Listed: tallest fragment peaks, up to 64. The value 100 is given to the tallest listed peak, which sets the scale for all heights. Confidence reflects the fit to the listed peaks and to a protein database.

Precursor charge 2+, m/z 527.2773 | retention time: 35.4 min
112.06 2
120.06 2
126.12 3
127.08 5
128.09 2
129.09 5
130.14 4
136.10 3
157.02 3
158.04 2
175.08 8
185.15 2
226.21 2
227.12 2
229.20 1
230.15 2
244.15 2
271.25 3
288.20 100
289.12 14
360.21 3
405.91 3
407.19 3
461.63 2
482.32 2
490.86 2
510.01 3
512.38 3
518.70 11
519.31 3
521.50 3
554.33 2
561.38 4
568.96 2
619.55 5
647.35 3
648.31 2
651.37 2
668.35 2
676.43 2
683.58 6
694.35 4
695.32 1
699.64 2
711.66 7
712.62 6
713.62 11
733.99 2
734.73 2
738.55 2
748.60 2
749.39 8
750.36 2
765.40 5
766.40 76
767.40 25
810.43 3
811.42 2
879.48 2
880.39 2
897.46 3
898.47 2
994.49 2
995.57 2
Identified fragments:
y1	175.08
y2	288.20
y5	647.35
y6	810.43
y6^2+	405.91
y7	897.46
b3	407.19
b5	651.37
b6	766.40
y1-H2O	157.02
y2-NH3	271.25
b6-NH3	749.39
a1	129.09
imm. F	120.06
imm. Y	136.10
b6-NH3 iso1	750.36
b6 iso1	767.40
y7 iso1	898.47
ID: RSYPFDLR
ID confidence: firm
Close rivals: nothing close
Modified residues: none | Chemical formula: C48H72N14O13 | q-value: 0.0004 | Species: Ruminiclostridium cellulolyticum | Measured neutral mass: 1052.540 Da

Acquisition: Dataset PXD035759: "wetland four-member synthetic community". Peptides were produced with trypsin as the protease. Spectra were acquired by HCD fragmentation; the instrument was LTQ Orbitrap Elite. Fragment tolerance: 0.5 m/z.